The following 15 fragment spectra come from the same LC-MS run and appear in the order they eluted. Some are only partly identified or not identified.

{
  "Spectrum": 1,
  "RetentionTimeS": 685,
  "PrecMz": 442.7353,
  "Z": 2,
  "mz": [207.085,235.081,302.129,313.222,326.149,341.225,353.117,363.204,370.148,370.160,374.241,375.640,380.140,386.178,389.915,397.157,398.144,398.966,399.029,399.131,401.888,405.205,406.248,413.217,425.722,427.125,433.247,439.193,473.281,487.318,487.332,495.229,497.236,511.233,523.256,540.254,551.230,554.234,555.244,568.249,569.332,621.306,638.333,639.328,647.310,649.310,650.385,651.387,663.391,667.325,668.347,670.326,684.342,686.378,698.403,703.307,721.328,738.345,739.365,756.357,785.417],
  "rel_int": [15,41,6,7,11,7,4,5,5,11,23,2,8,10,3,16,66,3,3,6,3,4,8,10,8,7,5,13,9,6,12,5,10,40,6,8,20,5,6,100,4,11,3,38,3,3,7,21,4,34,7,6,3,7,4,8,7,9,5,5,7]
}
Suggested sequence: N[Ammonia-loss]HYIGVAK
Certainty: 0.75
Peak identities: a2 (207.085) | b2 (235.081) | a3 (370.148) | y4 (374.241) | b3-H2O (380.140) | b3 (398.144) | y5 (487.318) | b4 (511.233) | a5 (540.254) | b5-NH3 (551.230) | b5 (568.249) | b6-H2O (649.310) | y6 (650.385) | b6 (667.325) | b7-NH3 (721.328) | b7 (738.345)

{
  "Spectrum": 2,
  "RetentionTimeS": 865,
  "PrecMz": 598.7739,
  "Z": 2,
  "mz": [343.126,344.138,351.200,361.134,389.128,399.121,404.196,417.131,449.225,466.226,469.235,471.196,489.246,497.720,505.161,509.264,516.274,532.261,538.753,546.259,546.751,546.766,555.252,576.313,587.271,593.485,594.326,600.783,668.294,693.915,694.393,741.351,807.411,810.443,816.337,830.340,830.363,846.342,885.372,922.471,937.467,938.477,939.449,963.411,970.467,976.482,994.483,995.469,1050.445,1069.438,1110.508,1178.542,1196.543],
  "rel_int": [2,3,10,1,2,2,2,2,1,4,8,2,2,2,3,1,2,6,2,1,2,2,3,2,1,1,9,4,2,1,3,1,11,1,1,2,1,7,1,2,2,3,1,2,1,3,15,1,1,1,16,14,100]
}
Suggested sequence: SN[Deamidated]GEDVKDGFK
Certainty: 0.98
Bonds covered: 8 of 10; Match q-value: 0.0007; Protein's organism: Flavobacterium johnsoniae
Peak identities: y3 (351.200) | a4 (361.134) | b4 (389.128) | y4 (466.226) | y8 2+ (469.235) | y10-H2O 2+ (546.259) | y10-NH3 2+ (546.751) | y10 2+ (555.252) | y5-H2O (576.313) | y5 (594.326) | b8 (846.342) | b9-H2O (885.372) | y8 (937.467) | y9-H2O (976.482) | y9 (994.483) | b10 (1050.445) | precursor (1196.543)

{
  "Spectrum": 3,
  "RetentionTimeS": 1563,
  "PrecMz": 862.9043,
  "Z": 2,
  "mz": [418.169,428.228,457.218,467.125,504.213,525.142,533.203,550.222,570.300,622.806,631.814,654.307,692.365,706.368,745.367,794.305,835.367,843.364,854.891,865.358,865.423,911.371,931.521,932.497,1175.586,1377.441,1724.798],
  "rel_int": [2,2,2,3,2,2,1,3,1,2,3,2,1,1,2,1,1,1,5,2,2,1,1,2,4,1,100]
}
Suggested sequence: AYNNSGGENITWN[Deamidated]RK
Certainty: 0.30
Also possible: AYNNSGGEN[Deamidated]ITWNRK (confidence 0.20)
The doubt is over which residue is modified.
Peak identities for the first candidate: b5-NH3 (533.203) | b5 (550.222) | y11-H2O 2+ (622.806) | y11 2+ (631.814) | y7 (932.497) | y10 (1175.586) | precursor (1724.798)

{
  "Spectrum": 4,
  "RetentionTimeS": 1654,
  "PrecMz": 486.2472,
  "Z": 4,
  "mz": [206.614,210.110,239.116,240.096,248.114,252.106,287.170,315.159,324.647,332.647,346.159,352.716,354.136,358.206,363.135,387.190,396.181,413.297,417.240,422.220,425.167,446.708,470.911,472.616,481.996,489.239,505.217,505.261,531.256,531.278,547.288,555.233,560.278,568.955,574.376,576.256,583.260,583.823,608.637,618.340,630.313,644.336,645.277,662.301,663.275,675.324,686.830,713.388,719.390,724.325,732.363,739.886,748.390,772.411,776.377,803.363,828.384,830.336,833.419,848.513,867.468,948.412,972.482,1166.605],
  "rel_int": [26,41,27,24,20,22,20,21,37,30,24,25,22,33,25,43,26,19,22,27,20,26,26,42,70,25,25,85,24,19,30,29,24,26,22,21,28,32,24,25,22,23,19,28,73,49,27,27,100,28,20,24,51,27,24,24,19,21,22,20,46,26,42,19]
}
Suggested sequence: THAHTDIN[Deamidated]GKFTLEQTK
Certainty: 0.95
Bonds covered: 8 of 16; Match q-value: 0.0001; Protein's organism: Flavobacterium johnsoniae
Peak identities: b2 (239.116) | internal-HAH (346.159) | y3-H2O (358.206) | precursor-NH3 4+ (481.996) | y4 (505.261) | y5 (618.340) | b6-H2O (645.277) | b6 (663.275) | y6 (719.390) | y13-NH3 2+ (739.886) | y13 2+ (748.390) | b7 (776.377) | b9 (948.412) | y10 (1166.605)

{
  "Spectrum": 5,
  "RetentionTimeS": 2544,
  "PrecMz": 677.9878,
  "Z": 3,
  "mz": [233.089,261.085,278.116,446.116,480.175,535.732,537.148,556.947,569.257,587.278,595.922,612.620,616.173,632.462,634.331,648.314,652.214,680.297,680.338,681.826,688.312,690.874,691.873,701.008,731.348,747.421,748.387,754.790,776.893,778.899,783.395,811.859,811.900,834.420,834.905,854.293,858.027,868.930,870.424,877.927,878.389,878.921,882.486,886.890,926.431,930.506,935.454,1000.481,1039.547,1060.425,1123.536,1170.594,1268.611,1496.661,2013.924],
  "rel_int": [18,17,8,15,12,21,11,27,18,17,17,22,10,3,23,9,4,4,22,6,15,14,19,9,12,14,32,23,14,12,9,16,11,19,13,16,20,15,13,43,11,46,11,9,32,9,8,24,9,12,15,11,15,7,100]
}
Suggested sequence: YNSN[Deamidated]GDLVETGKYSQDLK
Certainty: 0.90
Bonds covered: 8 of 17; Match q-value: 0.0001; Protein's organism: Flavobacterium johnsoniae
Peak identities: b2-NH3 (261.085) | b2 (278.116) | b4 (480.175) | y11 2+ (634.331) | b6 (652.214) | y12 2+ (690.874) | y13 2+ (748.387) | y14 2+ (776.893) | y15 2+ (834.420) | y16-H2O 2+ (868.930) | y16 2+ (877.927) | b16 2+ (886.890) | y17-NH3 2+ (926.431) | y9 (1039.547)

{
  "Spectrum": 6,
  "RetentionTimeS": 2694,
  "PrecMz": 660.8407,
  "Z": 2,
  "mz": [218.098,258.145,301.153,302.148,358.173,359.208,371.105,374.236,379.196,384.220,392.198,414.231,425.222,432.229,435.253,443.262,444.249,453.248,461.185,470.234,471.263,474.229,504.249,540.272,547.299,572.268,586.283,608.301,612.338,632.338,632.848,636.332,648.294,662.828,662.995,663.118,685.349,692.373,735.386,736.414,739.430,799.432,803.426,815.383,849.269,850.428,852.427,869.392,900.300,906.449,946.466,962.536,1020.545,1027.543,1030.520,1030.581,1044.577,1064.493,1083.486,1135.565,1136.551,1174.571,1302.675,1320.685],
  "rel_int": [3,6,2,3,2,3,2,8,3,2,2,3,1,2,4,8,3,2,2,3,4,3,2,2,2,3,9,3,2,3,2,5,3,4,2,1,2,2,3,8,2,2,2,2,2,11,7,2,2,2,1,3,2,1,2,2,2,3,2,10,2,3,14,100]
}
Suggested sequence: GKDGIN[Deamidated]VFDVQK
Certainty: 0.99
Bonds covered: 9 of 11; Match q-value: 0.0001; Protein's organism: Flavobacterium johnsoniae
Peak identities: y2-NH3 (258.145) | b3 (301.153) | b4 (358.173) | y3 (374.236) | a5 (443.262) | b5-H2O (453.248) | b5 (471.263) | b9 2+ (474.229) | b6 (586.283) | y11 2+ (632.338) | y5 (636.332) | b7 (685.349) | b8-NH3 (815.383) | y7 (850.428) | y9 (1020.545) | y10 (1135.565) | b11 (1174.571) | precursor (1320.685)

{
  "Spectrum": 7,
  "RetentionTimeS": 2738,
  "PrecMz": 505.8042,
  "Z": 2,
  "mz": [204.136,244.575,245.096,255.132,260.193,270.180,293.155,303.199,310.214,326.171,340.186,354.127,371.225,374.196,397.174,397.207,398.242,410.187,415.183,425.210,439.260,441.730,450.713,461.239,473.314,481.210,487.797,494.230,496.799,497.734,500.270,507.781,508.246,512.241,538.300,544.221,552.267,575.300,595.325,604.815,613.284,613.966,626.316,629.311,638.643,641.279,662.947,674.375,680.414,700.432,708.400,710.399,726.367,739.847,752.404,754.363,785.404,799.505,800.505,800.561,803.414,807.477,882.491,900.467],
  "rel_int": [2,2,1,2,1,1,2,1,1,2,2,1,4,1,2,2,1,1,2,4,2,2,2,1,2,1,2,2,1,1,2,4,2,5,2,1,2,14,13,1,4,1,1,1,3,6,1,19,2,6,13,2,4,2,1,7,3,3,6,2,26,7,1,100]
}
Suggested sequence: QT[Dehydrated]VNIGLVGK
Certainty: 0.90
Bonds covered: 7 of 9; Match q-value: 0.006; Protein's organism: Flavobacterium johnsoniae
Peak identities: y2 (204.136) | b3-H2O (293.155) | y3 (303.199) | b4 (425.210) | y5 (473.314) | precursor-H2O 2+ (496.799) | b5 (538.300) | b6 (595.325) | a7 (680.414) | y7 (700.432) | b7 (708.400) | y8 (799.505) | b8 (807.477)

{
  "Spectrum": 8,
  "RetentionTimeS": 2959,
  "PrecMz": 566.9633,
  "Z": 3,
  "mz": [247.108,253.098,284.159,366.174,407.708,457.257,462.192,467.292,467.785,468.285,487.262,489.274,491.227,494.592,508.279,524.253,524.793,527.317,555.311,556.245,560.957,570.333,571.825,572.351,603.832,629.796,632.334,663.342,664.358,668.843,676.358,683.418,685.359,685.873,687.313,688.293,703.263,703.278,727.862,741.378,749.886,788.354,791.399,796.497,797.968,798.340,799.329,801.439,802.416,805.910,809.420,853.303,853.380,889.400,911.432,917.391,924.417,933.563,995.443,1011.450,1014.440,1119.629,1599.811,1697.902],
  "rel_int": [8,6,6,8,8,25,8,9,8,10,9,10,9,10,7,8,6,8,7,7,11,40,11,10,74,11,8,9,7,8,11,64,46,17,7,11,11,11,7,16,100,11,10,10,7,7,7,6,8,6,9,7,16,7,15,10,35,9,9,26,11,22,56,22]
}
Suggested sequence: VTEYSADHIIIAT[Dehydrated]GAR
Certainty: 0.85
Bonds covered: 11 of 15; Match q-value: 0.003
Peak identities: internal-DHI (366.174) | y5 (457.257) | y9 2+ (467.292) | y10 2+ (524.793) | precursor-H2O 3+ (560.957) | y6 (570.333) | y12 2+ (603.832) | y13-H2O 2+ (676.358) | y7 (683.418) | y13 2+ (685.359) | y14-NH3 2+ (741.378) | y14 2+ (749.886) | y15-H2O 2+ (791.399) | y8 (796.497) | y9 (933.563) | y11 (1119.629) | y15 (1599.811)

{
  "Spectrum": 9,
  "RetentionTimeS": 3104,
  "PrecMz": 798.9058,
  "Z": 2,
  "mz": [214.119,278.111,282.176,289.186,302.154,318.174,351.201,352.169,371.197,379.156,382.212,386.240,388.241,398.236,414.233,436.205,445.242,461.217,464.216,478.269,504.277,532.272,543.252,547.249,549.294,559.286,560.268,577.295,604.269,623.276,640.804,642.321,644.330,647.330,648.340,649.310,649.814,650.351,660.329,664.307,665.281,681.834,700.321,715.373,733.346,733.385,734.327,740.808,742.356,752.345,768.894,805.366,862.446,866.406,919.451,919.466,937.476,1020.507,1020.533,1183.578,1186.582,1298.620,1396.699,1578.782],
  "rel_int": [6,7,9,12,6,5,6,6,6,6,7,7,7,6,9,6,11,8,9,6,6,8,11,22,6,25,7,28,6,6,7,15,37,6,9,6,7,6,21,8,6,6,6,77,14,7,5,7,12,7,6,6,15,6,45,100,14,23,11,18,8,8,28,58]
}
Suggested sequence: none found

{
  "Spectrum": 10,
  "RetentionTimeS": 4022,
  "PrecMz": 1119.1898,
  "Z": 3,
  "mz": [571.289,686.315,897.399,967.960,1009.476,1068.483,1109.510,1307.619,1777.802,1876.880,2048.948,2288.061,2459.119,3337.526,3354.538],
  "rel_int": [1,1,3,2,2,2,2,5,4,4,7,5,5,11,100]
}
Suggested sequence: LNYVNQNYKDYSQFVGDPAAGNPNN[Deamidated]FYGGK
Certainty: 0.85
Bonds covered: 8 of 29; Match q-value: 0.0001; Protein's organism: Flavobacterium johnsoniae
Peak identities: y5 (571.289) | y6 (686.315) | y8 (897.399) | b8 (1009.476) | y10 (1068.483) | y13 (1307.619) | b14 (1777.802) | b15 (1876.880) | b17 (2048.948) | b20 (2288.061) | b22 (2459.119)

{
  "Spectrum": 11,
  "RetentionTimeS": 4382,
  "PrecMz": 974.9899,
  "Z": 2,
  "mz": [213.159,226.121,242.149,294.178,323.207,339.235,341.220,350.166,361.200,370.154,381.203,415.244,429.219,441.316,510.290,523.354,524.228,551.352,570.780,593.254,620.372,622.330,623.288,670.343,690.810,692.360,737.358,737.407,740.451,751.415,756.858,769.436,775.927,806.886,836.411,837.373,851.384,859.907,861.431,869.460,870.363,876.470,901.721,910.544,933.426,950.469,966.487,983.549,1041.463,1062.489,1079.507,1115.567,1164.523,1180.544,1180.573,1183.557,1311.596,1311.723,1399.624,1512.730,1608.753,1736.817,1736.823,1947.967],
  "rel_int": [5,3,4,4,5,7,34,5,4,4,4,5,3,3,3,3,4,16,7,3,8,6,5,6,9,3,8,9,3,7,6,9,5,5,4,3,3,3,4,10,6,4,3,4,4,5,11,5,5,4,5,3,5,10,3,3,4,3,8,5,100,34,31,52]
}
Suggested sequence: VLQPLSMTENVN[Deamidated]NFDVK
Certainty: 0.90
Also possible: VLQPLSMTENVNN[Deamidated]FDVK (confidence 0.05)
The doubt is over which residue is modified.
Bonds covered: 10 of 16; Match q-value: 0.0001; Protein's organism: Flavobacterium johnsoniae
Peak identities for the first candidate: b2 (213.159) | internal-QP (226.121) | internal-LQ (242.149) | b3-H2O (323.207) | b3 (341.220) | internal-PLSM (429.219) | b5 (551.352) | b6-H2O (620.372) | y5 (622.330) | y12-H2O 2+ (690.810) | y6 (737.358) | b7-H2O (751.415) | b7 (769.436) | y7 (836.411) | y15-H2O 2+ (859.907) | y8-NH3 (933.426) | y8 (950.469) | precursor-NH3 2+ (966.487) | y9-NH3 (1062.489) | y9 (1079.507) | y10 (1180.544) | y11 (1311.596) | y14 (1608.753) | y15 (1736.817)

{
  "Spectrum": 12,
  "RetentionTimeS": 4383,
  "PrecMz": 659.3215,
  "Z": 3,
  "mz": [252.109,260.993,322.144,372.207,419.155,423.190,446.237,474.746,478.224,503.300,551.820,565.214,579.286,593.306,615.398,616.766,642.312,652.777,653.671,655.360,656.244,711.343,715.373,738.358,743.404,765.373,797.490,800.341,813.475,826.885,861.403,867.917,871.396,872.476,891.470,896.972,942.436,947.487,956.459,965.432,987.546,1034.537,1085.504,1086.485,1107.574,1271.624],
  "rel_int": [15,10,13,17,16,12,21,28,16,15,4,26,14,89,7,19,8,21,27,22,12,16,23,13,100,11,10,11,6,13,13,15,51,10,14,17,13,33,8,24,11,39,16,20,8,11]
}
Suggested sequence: HNLLDYDASGFGT[Dehydrated]DLSIR
Certainty: 0.15
Also possible: HNLLDYDASGFGTDLS[Dehydrated]IR (confidence 0.10); HNLLDYDASGFGTD[Dehydrated]LSIR (confidence 0.10)
The doubt is over which residue is modified.
Peak identities for the first candidate: b2 (252.109) | y7 2+ (372.207) | b5 (593.306) | b6-H2O (738.358) | y7 (743.404) | b7 (871.396) | y8-H2O (872.476) | b8 (942.436) | y9 (947.487) | y10 (1034.537) | b10 (1086.485)

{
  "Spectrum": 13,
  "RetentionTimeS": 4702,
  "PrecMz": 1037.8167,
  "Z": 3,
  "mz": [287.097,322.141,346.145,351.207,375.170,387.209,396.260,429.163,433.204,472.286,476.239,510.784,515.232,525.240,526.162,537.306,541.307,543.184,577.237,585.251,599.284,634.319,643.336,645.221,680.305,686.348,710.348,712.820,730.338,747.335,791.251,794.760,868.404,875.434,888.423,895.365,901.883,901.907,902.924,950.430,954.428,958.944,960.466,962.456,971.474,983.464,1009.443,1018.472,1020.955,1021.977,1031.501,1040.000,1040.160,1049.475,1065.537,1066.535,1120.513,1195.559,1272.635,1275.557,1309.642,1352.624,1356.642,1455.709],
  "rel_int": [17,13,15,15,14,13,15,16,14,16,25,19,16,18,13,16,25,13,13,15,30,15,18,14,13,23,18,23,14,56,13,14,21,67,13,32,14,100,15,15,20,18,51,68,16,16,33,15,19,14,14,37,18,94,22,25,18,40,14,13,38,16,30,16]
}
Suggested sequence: TLAGPTWNDYYASAQYLFSSN[Deamidated]GNIETAR
Certainty: 0.55
Peak identities: internal-N[Deamidated]GN (287.097) | internal-YAS (322.141) | y4 (476.239) | y10 2+ (525.240) | b6 (541.307) | y6-NH3 (686.348) | y8 (875.434) | y9 (962.456) | y10 (1049.475) | y12 (1309.642)

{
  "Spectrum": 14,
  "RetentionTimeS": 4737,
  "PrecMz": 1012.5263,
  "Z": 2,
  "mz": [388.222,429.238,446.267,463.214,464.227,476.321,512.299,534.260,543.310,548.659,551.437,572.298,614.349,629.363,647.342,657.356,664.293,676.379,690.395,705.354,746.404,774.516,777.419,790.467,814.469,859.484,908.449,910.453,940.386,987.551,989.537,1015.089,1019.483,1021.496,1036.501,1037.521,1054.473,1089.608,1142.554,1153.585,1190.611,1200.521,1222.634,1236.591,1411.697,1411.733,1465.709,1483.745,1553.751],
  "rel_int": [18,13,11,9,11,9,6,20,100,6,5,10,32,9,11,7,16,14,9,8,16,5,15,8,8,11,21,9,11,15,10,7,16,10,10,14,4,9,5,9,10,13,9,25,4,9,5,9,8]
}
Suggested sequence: IVIFSDLAEQMYAPN[Deamidated]AIK
Certainty: 0.80
Peak identities: y4-NH3 (429.238) | y4 (446.267) | internal-IFSD (463.214) | y5 (543.310) | y6 (614.349) | b6-H2O (657.356) | y7 (777.419) | b8 (859.484) | y8 (908.449) | y9-NH3 (1019.483) | y9 (1036.501) | y11 (1236.591)

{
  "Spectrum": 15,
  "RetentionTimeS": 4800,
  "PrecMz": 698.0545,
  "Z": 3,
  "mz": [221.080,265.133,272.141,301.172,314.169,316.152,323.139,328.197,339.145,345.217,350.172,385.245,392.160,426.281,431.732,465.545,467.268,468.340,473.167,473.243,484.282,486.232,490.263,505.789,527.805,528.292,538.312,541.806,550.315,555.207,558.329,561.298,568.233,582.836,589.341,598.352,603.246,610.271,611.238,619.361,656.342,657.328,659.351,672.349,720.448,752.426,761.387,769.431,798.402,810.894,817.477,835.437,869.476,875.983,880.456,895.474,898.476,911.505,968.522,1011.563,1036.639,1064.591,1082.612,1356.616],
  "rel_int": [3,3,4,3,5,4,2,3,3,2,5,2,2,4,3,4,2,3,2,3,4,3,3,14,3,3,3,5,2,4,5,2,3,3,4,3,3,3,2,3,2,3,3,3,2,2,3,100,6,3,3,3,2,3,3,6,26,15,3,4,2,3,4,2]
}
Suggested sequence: LLDWNGVIVAIEPNNVVAR
Certainty: 0.90
Bonds covered: 8 of 18; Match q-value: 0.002
Peak identities: y3-NH3 (328.197) | y4-H2O (426.281) | y10 2+ (541.806) | y5 (558.329) | y7 (769.431) | b7 (798.402) | y16 2+ (875.983) | y8-H2O (880.456) | y8 (898.476) | b8 (911.505) | y9 (1011.563) | b10-NH3 (1064.591) | y10 (1082.612)

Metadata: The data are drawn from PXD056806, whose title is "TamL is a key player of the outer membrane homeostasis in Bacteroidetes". In terms of species, the sample is from Flavobacterium johnsoniae. Sample conditions: medium: CYE medium. Proteins were cut into peptides with trypsin. The experiment used timsTOF Pro as its mass spectrometer.